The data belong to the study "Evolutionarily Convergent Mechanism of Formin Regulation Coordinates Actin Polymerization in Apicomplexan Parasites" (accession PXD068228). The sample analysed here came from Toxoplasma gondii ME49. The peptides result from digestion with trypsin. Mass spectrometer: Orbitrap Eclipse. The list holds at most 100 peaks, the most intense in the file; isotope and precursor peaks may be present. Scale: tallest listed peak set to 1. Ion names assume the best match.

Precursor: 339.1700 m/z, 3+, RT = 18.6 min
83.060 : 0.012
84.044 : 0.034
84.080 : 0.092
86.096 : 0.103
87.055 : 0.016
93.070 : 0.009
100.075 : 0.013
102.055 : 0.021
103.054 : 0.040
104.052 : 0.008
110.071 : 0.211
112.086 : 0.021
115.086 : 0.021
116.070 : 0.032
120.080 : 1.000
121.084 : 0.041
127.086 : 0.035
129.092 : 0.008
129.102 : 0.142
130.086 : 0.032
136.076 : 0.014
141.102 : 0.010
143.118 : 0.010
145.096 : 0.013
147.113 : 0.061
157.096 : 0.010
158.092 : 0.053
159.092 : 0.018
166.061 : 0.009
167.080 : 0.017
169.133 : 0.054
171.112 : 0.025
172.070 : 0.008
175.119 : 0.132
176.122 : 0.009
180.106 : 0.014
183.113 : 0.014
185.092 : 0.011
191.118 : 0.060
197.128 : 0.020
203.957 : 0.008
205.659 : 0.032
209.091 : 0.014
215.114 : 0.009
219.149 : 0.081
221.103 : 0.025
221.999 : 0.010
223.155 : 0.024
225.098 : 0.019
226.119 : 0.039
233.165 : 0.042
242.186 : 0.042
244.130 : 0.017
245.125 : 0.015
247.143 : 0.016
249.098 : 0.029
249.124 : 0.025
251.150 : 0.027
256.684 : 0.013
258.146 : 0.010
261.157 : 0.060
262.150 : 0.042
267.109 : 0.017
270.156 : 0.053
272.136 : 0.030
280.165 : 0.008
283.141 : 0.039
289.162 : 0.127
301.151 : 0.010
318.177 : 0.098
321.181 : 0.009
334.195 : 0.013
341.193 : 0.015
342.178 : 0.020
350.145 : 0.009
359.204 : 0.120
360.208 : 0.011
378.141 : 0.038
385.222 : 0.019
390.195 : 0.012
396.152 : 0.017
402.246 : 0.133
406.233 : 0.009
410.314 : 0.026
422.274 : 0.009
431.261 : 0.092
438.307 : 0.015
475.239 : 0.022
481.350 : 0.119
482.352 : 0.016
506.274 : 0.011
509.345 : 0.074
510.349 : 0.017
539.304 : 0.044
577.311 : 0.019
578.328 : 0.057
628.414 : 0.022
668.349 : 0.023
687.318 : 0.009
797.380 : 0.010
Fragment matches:
84.044	imm. E-H2O
86.096	imm. L/I
102.055	imm. E
110.071	imm. H
112.086	imm. R-NH3
120.080	imm. F
121.084	imm. F iso1
143.118	int. LG-CO
158.092	y1-NH3
171.112	int. LG
175.119	y1
176.122	y1 iso1
191.118	a2
215.114	y2-NH3
223.155	int. HL-CO
249.098	int. EH-H2O
251.150	int. HL
267.109	int. EH
270.156	y5++
272.136	y3-NH3
289.162	y3
378.141	int. EEH-H2O
385.222	y4-NH3
390.195	y7-H2O++
396.152	int. EEH
402.246	y4
539.304	y5
668.349	y6
Peptide: AFEEHLGGR - very high
PTMs: none; Error: -0.1 ppm; Backbone bonds with an ion: 5 of 8; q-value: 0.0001; Source protein: MIF4G domain-containing protein (TGME49_254940, S8GIF7); Location: 335-343; Species: Toxoplasma gondii; Order taken from the database: A1-E3